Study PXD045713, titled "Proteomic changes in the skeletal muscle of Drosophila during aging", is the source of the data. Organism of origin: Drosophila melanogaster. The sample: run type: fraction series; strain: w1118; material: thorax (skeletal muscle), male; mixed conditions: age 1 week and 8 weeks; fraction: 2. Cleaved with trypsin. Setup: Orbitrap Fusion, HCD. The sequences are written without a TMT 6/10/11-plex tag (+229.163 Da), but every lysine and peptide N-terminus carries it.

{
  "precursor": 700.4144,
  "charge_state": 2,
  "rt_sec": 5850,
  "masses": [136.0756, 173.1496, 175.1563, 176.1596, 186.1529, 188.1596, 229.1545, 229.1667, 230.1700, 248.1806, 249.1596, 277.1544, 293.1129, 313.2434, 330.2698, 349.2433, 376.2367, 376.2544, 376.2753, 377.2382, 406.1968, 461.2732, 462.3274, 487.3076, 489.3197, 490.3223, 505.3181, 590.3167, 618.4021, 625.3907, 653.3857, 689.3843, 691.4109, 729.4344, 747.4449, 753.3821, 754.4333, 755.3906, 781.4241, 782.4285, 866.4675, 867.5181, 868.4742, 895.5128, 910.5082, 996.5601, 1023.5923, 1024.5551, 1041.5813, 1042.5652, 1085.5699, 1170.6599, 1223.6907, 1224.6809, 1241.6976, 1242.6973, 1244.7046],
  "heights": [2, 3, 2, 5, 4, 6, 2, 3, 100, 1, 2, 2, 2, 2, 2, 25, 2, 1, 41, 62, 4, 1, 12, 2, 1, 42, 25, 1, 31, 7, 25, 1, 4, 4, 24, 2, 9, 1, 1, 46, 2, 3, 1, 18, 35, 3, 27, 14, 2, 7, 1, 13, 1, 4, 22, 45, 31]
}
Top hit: FLYELEK
Estimated probability: 0.99
Lower-ranked matches: none close
Mods: only the fixed ones
Elemental formula: C62[13C]8H108N10[15N]2O17
Monoisotopic mass: 1398.8164 Da
Precursor mass error: -1.6 ppm
Explained intensity: 77%
Source protein: RH49330p (Sccpdh2, Q9VG81)
Precursor neutral mass: 1398.814 Da
Peak assignments: whole tag = 230.1700, b1 = 377.2382, b4 = 782.4285, b2 = 490.3223, y1 = 376.2753, y5 = 910.5082, y3 = 618.4021, y6 = 1023.5923, b3 = 653.3857, a1 = 349.2433, y2 = 505.3181, y4 = 747.4449, b5 = 895.5128, b6 = 1024.5551, a2 = 462.3274, a4 = 754.4333, a3 = 625.3907, y4-H2O = 729.4344, int(LYE) = 406.1968, parent-H2O++ = 691.4109, a6 = 996.5601, a5 = 867.5181, y2-H2O = 487.3076, int(YE) = 293.1129, imm Y = 136.0756, int(LY) = 277.1544, int(LY-CO) = 249.1596